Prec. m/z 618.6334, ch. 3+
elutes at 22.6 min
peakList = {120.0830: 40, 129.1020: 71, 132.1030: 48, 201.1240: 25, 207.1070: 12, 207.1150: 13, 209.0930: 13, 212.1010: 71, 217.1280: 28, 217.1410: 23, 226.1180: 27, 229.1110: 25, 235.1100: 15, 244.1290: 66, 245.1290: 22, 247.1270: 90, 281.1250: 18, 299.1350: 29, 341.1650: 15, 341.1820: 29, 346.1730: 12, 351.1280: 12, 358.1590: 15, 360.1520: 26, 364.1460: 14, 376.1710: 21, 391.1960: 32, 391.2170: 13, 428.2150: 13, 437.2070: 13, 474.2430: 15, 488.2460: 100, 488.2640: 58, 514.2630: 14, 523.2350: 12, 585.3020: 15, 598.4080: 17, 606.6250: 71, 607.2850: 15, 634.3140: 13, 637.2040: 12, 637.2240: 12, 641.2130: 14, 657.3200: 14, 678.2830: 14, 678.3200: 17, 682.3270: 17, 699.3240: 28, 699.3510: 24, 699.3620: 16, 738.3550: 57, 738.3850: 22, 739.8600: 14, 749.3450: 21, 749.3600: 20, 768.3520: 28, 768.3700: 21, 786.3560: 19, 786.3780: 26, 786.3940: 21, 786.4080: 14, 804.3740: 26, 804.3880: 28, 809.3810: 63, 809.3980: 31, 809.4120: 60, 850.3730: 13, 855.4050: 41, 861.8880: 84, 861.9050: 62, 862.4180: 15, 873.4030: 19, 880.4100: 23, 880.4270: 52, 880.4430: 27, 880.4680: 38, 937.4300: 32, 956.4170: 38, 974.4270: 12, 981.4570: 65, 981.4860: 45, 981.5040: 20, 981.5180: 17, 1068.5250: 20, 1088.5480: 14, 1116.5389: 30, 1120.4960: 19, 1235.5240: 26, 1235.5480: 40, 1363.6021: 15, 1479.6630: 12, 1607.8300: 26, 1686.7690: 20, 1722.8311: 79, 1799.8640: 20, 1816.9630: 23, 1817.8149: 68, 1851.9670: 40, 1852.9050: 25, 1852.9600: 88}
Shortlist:
  KDPFPNSSTAAKSFEDL	confident, 99%
Theoretical neutral mass: 1852.8843 Da
Error: -3.2 ppm
Backbone bonds with an ion: 14 of 16
Source protein: Disintegrin and metalloproteinase domain-containing protein 17 (ADAM17, P78536)
Neutral mass: 1852.878 Da
Explained peaks: F immonium at 120.0830, y1 at 132.1030, b2-H2O at 226.1180, b2 at 244.1290, y2 at 247.1270, int. PNS-H2O at 281.1250, int. PNS at 299.1350, b6-H2O(2+) at 341.1650, b3 at 341.1820, y3-H2O at 358.1590, int. DPF at 360.1520, y3 at 376.1710, b8(2+) at 437.2070, b4 at 488.2460, y4 at 523.2350, b5 at 585.3020, b13-H2O(2+) at 657.3200, b6-NH3 at 682.3270, b6 at 699.3510, y6 at 738.3550, b14(2+) at 739.8600, b7-H2O at 768.3700, b7 at 786.3780, b15(2+) at 804.3880, y7 at 809.3980, b8-H2O at 855.4050, b16(2+) at 861.9050, y8-H2O at 862.4180, b8 at 873.4030, y8 at 880.4430, y9 at 981.4860, y10 at 1068.5250, b11 at 1116.5389, b16 at 1722.8311

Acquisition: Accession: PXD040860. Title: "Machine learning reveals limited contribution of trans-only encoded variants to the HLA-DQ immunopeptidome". The sample was taken from Homo sapiens. Sample conditions: run type: fraction series; strain: IHW09052; material: HLA-homozygous B lymphoblastoid cells; medium: RPMI with 15% fetal bovine serum and sodium pyruvate; extract: HLA-DQ-bound peptides (SPVL3 antibody affinity eluate); fraction: RP-HPLC fraction 22. No digest: the peptides were measured without adding a protease. Source instrument: TripleTOF 5600.